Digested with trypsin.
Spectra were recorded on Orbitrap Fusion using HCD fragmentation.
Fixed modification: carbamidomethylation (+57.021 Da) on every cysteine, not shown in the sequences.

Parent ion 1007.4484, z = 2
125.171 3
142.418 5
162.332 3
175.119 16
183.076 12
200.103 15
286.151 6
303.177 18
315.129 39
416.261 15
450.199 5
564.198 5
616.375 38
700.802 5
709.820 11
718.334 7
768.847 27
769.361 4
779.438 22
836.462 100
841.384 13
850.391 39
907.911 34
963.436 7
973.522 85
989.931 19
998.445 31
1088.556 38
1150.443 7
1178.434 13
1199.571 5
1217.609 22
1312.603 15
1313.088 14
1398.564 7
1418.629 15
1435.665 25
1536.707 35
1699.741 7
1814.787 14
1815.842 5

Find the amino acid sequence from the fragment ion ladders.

Precursor: m/z 1007.4484; charge: 2+; neutral mass: 2012.882 Da.

y ladder as read from the C-terminus, with water plus a proton (19.018) as the base:
y1 175.119: +156.101 = R
y2 303.177: +128.058 = Q
y3 416.261: +113.084 = L/I
y5 616.375: +200.114 = possibly L/I + S, or T + V
y6 779.438: +163.063 = Y
y7 836.462: +57.024 = G
y8 973.522: +137.060 = H
y9 1088.556: +115.034 = D
y10 1217.609: +129.053 = E
y ion 1435.665: +218.056 = possibly A + M(+15.99), or M + S
y ion 1536.707: +101.042 = T
y ion 1814.787: +278.080 = possibly D + Y, or M + M(+15.99)
Remainder from the last y ion to MH+: 199.10 = possibly A + Q

For the b series, read from the N-terminus and start from a proton (1.007):
b2 200.103: +199.096 = possibly A + Q
b3 315.129: +115.026 = D
b ion 1178.434: +863.305 = an open gap

From b 315.129, y 1536.707 and the neutral mass: 163.06 = Y

Result: [gap 199.096]DYT[gap 218.056]EDHGY[gap 200.114]LQR, incomplete where a mass is shown. Mass does not tell L from I, so L stands for either.

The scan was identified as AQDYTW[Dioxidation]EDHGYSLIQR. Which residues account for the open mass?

AQ weighs 199.096, for the gap of 199.096.
W[Dioxidation] weighs 218.069, for the gap of 218.056.
SL weighs 200.116, for the gap of 200.114.
Its calculated mass is 2012.886 Da, and the precursor gives 2012.882.

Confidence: high, 90%
Assigned peaks: y1 (175.119), y2 (303.177), y3 (416.261), y5 (616.375), y6 (779.438), y7 (836.462), y8 (973.522), y9 (1088.556), y10 (1217.609), y11 (1435.665), y11^2 (718.334), y12 (1536.707), y12^2 (768.847), y13 (1699.741), y13^2 (850.391), y14 (1814.787), y14^2 (907.911), b2 (200.103), b3 (315.129), b9 (1178.434), y2-17 (286.151), y10-18 (1199.571), y11-17 (1418.629), y11-17^2 (709.820), y13-18^2 (841.384), y15-17^2 (963.436), b2-17 (183.076), a9 (1150.443), parent-18^2 (998.445)